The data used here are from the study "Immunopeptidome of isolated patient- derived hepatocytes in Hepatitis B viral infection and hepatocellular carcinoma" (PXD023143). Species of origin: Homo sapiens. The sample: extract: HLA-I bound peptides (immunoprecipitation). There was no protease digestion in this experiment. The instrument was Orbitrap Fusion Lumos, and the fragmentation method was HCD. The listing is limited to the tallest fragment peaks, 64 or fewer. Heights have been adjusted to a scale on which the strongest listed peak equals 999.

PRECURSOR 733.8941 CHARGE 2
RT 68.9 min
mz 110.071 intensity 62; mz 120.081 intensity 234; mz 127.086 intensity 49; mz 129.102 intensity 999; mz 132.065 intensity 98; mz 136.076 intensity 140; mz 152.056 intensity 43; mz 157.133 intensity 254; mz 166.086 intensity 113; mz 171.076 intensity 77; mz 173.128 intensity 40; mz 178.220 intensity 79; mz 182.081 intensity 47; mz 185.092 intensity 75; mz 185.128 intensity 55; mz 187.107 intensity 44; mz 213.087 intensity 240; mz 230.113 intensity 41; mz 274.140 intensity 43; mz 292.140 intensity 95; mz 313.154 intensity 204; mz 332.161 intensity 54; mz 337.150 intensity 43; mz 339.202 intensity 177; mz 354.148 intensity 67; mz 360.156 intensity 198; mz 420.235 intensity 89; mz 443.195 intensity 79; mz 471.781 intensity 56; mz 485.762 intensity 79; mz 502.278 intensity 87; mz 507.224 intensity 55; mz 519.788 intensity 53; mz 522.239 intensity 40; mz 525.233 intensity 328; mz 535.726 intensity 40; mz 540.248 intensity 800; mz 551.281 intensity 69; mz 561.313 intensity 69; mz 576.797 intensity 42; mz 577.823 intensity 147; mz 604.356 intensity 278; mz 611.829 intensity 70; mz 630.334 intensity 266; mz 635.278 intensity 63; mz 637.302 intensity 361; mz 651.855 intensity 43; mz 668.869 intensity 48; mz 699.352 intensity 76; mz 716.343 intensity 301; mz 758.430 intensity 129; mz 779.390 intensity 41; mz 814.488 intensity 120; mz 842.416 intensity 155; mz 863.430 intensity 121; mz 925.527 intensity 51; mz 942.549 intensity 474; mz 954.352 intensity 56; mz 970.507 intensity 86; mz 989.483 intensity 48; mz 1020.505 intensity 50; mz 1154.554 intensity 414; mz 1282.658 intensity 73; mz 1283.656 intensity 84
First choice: AIKPGHPLQPDFF, secure
Elemental formula: C71H103N17O17; Calculated monoisotopic mass: 1465.7718 Da; Matched intensity: 46%; Source protein: Hydroxysteroid dehydrogenase-like protein 2 (HSDL2, Q6YN16); Location: 261-273; Observed mass: 1465.774 Da
Matched peaks: 110.071 immonium H; 120.081 immonium F; 157.133 a2; 166.086 y1; 185.128 b2; 292.140 int PGH; 313.154 y2; 339.202 int PLQ; 360.156 int PDF; 420.235 int KPGH; 471.781 b9(2+); 502.278 int PGHPL; 507.224 y4-H2O; 525.233 y4; 551.281 int PLQPD; 577.823 b11(2+); 604.356 b6; 630.334 int PGHPLQ; 635.278 y5-H2O; 814.488 b8; 863.430 y7; 925.527 b9-NH3; 942.549 b9; 1154.554 y10; 1282.658 y11; 1283.656 y11 13C